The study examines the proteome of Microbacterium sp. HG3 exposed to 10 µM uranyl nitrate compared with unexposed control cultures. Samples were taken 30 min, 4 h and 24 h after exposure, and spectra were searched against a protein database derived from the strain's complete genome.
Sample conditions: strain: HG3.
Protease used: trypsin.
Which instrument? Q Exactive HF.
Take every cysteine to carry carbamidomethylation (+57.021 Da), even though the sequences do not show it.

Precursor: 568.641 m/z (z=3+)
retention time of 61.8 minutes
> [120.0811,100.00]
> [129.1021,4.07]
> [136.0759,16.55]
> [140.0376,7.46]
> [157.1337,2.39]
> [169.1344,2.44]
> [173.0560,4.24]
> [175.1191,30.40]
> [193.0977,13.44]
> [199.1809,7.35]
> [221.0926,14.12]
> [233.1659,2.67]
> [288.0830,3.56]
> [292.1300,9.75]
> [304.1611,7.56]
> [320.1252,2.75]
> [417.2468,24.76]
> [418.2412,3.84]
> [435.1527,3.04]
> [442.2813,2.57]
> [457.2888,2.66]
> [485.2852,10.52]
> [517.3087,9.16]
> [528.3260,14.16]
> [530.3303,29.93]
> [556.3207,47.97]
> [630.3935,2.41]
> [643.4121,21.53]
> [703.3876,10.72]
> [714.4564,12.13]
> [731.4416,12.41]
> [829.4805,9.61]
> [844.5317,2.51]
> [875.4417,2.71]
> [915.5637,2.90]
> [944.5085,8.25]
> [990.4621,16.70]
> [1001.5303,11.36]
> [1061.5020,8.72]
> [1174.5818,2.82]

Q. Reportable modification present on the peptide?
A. Negative.

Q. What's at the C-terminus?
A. Arginine [R].

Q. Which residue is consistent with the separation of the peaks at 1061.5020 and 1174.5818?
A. A residue mass of 113.0841, that of leucine or isoleucine (L/I), matches the observed gap of 113.0798.

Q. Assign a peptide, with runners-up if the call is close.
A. {"RVASAAFGDDALILER": "99%"}

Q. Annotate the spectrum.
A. 175.1191 y1, 304.1611 y2, 417.2468 y3, 530.3303 y4, 643.4121 y5, 714.4564 y6, 829.4805 y7, 944.5085 y8, 1001.5303 y9, 485.2852 b5, 556.3207 b6, 703.3876 b7, 875.4417 b9, 990.4621 b10, 1061.5020 b11, 1174.5818 b12, 120.0811 b2-NH3++, 457.2888 a5, 528.3260 a6, 173.0560 int GD, 288.0830 int GDD, 320.1252 int FGD, 435.1527 int FGDD

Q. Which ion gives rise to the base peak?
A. At m/z 120.0811 the ion is b2-NH3++, which denotes the first 2 residues (RV), charge 2+ after loss of ammonia.

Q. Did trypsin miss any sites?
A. missed=1; after R1.

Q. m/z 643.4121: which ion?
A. m/z 643.4121 represents y5, namely the last 5 residues (LILER), charge 1+.

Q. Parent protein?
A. biotin carboxylase (F6W70_08055, A0AAD3X595, Microbacterium maritypicum), residues 198 to 213; the same sequence is also encoded elsewhere (other genes: 2).